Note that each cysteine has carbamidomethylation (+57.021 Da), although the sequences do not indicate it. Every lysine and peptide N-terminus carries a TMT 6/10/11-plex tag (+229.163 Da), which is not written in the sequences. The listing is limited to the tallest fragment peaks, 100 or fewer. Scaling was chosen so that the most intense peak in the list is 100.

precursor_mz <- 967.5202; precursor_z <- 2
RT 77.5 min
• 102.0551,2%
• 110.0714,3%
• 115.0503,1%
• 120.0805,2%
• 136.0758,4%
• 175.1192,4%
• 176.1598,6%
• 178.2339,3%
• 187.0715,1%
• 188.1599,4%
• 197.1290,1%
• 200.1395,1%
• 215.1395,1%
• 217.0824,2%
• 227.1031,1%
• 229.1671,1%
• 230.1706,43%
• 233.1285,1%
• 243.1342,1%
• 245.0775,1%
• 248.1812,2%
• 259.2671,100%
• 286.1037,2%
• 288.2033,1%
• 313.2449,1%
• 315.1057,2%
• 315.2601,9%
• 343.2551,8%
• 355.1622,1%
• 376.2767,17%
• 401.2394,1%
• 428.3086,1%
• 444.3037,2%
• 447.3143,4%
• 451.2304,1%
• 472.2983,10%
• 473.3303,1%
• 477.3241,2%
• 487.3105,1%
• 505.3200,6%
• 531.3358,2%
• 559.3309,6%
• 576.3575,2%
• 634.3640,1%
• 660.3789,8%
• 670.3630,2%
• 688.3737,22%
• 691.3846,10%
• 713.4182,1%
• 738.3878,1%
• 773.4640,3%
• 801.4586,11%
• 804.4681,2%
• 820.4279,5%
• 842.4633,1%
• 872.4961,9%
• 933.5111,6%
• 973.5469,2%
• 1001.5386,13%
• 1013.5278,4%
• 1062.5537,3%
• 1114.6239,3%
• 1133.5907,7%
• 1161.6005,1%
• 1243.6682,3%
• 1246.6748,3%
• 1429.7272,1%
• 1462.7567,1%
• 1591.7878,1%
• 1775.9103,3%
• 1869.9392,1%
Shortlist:
1. IESEIAELEGEEK - 0.99
PTMs: only the fixed ones
Precursor mass error: -2.0 ppm
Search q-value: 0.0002
Precursor neutral mass: 1933.026 Da
Order not shown by the fragments: none
Assignments:
E immonium 102.0551
internal EG 187.0715
internal EI-CO 215.1395
internal ES 217.0824
intact tag 230.1706
internal EI 243.1342
a1 315.2601
b1 343.2551
y1 376.2767
a2 444.3037
b2 472.2983
y2-H2O 487.3105
y2 505.3200
a3 531.3358
b3 559.3309
y3 634.3640
a4 660.3789
b4-H2O 670.3630
b4 688.3737
y4 691.3846
a5 773.4640
b5 801.4586
y5 820.4279
b6 872.4961
y6 933.5111
a7 973.5469
b7 1001.5386
y7 1062.5537
b8 1114.6239
y8 1133.5907
b9 1243.6682
y9 1246.6748
b11 1429.7272
y11 1462.7567
y12 1591.7878

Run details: The sample was sourced from Bacillus subtilis PY79. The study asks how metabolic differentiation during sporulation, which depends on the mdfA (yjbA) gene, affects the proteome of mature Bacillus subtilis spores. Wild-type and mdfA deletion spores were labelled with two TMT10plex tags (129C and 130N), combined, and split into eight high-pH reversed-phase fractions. Sample details: strain: PY79; material: mature spores; extract: high pH reversed-phase peptide fraction; fraction: 1. The peptides come from proteins digested with trypsin. The spectra were recorded on Orbitrap Fusion.